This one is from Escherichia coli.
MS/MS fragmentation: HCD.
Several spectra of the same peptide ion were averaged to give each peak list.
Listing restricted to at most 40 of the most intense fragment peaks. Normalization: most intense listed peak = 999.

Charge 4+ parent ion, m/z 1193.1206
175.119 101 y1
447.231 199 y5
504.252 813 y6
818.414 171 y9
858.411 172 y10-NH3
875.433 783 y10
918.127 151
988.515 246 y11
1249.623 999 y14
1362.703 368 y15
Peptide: QVQN[Deamidated]VSYGTIVNVRPVQIQGGDDSNVIGAIGGAVLGGFLGNTVGGGTGR, long shot; alternatively QVQNVSYGTIVNVRPVQIQGGDDSN[Deamidated]VIGAIGGAVLGGFLGNTVGGGTGR, long shot; alternatively QVQNVSYGTIVN[Deamidated]VRPVQIQGGDDSNVIGAIGGAVLGGFLGNTVGGGTGR, long shot
The site of the modification is ambiguous.